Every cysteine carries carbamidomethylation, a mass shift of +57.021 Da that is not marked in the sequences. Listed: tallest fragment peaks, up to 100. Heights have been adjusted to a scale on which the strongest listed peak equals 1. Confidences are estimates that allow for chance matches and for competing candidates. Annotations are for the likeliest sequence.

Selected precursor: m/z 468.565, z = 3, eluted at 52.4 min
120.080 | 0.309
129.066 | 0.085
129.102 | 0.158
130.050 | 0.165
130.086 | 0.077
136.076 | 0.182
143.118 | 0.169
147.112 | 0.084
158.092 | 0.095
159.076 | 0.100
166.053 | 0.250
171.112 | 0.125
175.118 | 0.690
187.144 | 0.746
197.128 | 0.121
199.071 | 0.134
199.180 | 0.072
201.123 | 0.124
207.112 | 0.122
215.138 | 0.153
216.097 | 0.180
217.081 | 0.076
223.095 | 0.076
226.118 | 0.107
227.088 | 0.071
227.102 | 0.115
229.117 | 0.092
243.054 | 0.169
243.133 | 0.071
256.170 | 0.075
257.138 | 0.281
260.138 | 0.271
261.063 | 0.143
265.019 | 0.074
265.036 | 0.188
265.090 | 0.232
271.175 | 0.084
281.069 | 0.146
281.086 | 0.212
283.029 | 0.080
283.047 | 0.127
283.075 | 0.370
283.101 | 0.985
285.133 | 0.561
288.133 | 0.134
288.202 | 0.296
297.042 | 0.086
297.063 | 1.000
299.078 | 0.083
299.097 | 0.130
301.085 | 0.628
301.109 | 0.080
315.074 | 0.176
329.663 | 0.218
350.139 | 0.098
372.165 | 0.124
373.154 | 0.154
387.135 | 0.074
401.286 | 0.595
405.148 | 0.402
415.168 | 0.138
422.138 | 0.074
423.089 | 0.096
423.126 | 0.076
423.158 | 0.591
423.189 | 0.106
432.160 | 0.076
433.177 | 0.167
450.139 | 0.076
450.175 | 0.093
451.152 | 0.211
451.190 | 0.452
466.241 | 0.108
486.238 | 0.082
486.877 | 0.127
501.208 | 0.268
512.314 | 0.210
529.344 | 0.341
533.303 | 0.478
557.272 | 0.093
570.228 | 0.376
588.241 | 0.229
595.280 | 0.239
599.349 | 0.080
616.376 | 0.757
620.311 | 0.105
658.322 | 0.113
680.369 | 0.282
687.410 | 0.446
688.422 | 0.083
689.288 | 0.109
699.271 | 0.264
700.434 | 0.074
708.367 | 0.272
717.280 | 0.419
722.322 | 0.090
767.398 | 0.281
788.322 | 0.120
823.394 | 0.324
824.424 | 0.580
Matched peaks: 120.080: immonium F, 158.092: y1-NH3+, 175.118: y1+, 257.138: a2+, 271.175: y2-NH3+, 285.133: b2+, 288.202: y2+, 350.139: b6-H2O++, 372.165: b3+, 401.286: y3+, 501.208: b4+, 512.314: y4-NH3+, 529.344: y4+, 570.228: b5-H2O+, 588.241: b5+, 599.349: y5-NH3+, 616.376: y5+, 687.410: y6+, 689.288: a6+, 699.271: b6-H2O+, 717.280: b6+, 788.322: b7+
Likeliest peptide: HFSESEASQILR (prob. 0.99)
PTMs: none
Bond coverage: 10 of 11
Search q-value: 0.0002
Protein's organism: Homo sapiens

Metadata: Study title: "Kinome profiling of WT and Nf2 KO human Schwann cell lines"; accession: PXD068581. The sample originates from Homo sapiens. Recorded for this sample: strain: hTERT ipn02.3 2lambda Schwann cell line; material: cultured Schwann cells; genotype: NF2 knockout; clone: NF2 knockout clone 3; medium: DMEM with 10% fetal bovine serum; extract: multiplexed kinase inhibitor bead (MIB) enrichment. The protease used was trypsin. Which instrument and fragmentation? Q Exactive HF and HCD.